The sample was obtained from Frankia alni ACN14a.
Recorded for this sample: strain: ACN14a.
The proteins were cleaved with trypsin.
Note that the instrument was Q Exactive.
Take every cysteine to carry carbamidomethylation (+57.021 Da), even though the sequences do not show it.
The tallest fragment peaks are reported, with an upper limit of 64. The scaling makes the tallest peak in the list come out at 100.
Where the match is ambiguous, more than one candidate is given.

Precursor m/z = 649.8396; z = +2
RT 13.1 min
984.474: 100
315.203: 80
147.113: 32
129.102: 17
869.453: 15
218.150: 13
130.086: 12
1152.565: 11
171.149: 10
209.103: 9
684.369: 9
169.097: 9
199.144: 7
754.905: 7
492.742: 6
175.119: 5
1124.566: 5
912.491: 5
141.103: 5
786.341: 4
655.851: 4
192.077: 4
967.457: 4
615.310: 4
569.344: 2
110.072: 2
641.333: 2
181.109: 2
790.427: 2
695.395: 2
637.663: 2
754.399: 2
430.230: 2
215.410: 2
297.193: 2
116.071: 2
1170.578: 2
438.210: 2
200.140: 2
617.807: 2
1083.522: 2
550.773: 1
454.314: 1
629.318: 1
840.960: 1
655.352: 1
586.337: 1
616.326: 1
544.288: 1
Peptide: VVVRDDANDPAK
Confidence in the match: 99%
Mods: none | Precursor error: +1.6 ppm | Source protein: Branched-chain amino acid transport system substrate-binding protein (FRAAL3365, Q0RKE9) | Observed mass: 1297.665 Da
Annotated peaks:
984.474: 100 "b9"
315.203: 80 "y3"
147.113: 32 "y1"
129.102: 17 "y1-H2O"
869.453: 15 "b8"
218.150: 13 "y2"
130.086: 12 "y1-NH3"
1152.565: 11 "b11"
171.149: 10 "a2"
209.103: 9 "?"
684.369: 9 "b6"
169.097: 9 "int PA"
199.144: 7 "b2"
754.905: 7 "?"
492.742: 6 "b9^2"
175.119: 5 "?"
1124.566: 5 "a11"
912.491: 5 "?"
141.103: 5 "int PA-CO"
786.341: 4 "?"
655.851: 4 "?"
192.077: 4 "?"
967.457: 4 "b9-NH3"
615.310: 4 "y6"
569.344: 2 "b5"
110.072: 2 "?"
641.333: 2 "prec-NH3^2"
181.109: 2 "?"
790.427: 2 "?"
695.395: 2 "?"
637.663: 2 "?"
754.399: 2 "?"
430.230: 2 "y4"
215.410: 2 "?"
297.193: 2 "y3-H2O"
116.071: 2 "?"
1170.578: 2 "?"
438.210: 2 "?"
200.140: 2 "y2-H2O"
617.807: 2 "?"
1083.522: 2 "?"
550.773: 1 "y10^2"
454.314: 1 "b4"
629.318: 1 "?"
840.960: 1 "?"
655.352: 1 "?"
586.337: 1 "?"
616.326: 1 "?"
544.288: 1 "?"